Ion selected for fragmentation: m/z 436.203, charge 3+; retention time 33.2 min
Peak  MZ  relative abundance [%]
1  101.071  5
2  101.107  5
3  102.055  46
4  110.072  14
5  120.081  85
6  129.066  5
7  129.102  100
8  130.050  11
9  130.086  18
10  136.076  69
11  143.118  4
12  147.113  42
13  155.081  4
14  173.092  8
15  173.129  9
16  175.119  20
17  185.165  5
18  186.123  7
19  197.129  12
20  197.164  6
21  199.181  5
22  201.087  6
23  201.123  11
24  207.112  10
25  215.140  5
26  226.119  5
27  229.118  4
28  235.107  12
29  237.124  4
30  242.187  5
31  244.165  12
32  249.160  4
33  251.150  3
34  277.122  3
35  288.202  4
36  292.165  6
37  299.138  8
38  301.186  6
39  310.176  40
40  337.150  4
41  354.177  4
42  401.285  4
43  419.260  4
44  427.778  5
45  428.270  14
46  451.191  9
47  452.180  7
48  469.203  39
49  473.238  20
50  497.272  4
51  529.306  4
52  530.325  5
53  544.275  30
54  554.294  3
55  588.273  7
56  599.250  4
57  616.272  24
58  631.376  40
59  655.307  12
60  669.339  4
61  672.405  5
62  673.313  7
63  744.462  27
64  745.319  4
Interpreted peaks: 101.107 (K immonium), 102.055 (a1), 120.081 (F immonium), 129.102 (y1-H2O), 130.086 (y1-NH3), 136.076 (Y immonium), 147.113 (y1), 173.092 (int. EA-CO), 201.087 (int. EA), 235.107 (b4-H2O++), 237.124 (y3++), 292.165 (y2-H2O), 310.176 (y2), 354.177 (b3-H2O), 469.203 (b4-H2O), 473.238 (y3), 544.275 (y4), 616.272 (b5-H2O), 655.307 (y5-H2O), 673.313 (y5), 745.319 (b6-H2O)
Putative peptide: ENKDFEAYYK (99%)
Modified residues: none | Chemical formula: C60H83N13O20 | Calculated monoisotopic mass: 1305.5877 Da | Intensity explained: 63% | Taxon: Nasonia vitripennis | Neutral mass: 1305.587 Da

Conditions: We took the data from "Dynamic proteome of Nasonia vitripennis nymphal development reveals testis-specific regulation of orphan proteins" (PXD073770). The sample was sourced from Nasonia vitripennis. Proteomic profiling of heads, legs and testes of Nasonia vitripennis males across four successive pupal stages (white, red-eyed white, bicolor, black nymph), with a focus on testis differentiation. Each tissue and stage was sampled as three independent pools of 64 wasps. Protease for the digest: trypsin. The mass spectrometer was Q Exactive HF.